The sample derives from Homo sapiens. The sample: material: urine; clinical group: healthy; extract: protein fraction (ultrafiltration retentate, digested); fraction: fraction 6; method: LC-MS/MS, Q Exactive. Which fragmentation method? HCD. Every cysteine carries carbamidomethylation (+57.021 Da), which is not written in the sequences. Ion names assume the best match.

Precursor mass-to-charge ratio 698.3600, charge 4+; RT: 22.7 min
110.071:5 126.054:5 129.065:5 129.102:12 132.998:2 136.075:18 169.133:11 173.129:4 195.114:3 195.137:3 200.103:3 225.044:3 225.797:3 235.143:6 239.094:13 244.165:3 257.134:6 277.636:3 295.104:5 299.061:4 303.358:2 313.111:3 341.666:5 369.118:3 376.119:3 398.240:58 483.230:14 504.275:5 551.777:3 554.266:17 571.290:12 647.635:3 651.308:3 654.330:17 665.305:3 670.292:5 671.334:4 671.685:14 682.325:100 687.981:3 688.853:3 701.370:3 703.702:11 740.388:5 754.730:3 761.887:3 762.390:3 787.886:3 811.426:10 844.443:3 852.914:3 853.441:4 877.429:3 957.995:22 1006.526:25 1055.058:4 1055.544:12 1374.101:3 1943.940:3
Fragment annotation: 110.071 imm H, 129.065 int(AG), 129.102 y1-H2O, 195.114 int(PP), 200.103 int(AQ), 244.165 y2, 257.134 b2, 277.636 b5++, 341.666 b6++, 398.240 y4, 483.230 b4, 504.275 y11++, 554.266 b5, 651.308 int(PLSSEH), 654.330 a6, 665.305 b6-NH3, 682.325 b6, 701.370 y14++, 703.702 y21+++, 740.388 y8, 811.426 y9, 852.914 y17++, 957.995 y19++, 1006.526 y20++, 1055.058 y21++
What it could be:
1) [+43.0058]-GRPEAQPPPLSSEHKEPVAGDAVPGPK, 99%
PTMs: carbamylation on the N-terminus; Formula: C121H192N36O40; Precursor error: +0.4 ppm; Neutral mass: 2789.411 Da; Stretches of unproven order: G1-R2, P3-E4, P9-L10, S11-E13, H14-E16, P17-V18, G20-V23, P24-G25, P26-K27